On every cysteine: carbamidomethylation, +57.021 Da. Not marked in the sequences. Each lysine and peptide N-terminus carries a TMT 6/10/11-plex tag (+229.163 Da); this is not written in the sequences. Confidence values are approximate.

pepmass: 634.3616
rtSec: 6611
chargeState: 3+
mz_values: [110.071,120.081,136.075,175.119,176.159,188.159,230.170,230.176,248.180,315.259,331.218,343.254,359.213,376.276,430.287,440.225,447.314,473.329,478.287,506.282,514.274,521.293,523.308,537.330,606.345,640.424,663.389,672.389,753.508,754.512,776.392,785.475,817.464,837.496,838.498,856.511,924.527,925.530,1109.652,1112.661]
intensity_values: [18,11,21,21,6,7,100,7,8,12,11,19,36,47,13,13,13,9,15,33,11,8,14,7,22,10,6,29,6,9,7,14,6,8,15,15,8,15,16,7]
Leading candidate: GTGGLGLAVEGPSEAK (confidence 90%)
Modified residues: only the fixed ones; Chemical formula: C77[13C]8H143N19[15N]2O27; Monoisotopic mass: 1900.0671 Da; Precursor error: -2.2 ppm; Share of listed intensity explained: 43%; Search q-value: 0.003; From protein: Filamin A, alpha (FLNA, A0A0B8RSX6); Specificity: one end was not made by the enzyme
Peak annotations: y1 at 376.276 | y2 at 447.314 | y4 at 663.389 | y6 at 817.464 | b6 at 672.389 | b7 at 785.475 | b8 at 856.511 | y2-NH3 at 430.287 | y10-H2O(2+) at 606.345 | b8-H2O at 838.498 | tag ion at 230.170

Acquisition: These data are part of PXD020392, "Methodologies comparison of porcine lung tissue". The sample was obtained from Sus scrofa domesticus. Conditions of this sample: material: lung tissue; tmt mix: control and hydrogen sulfide inhalation lung samples; fraction: fraction 4. Digest: trypsin. The mass spectrometer used was Orbitrap Fusion Lumos, with HCD as the fragmentation method.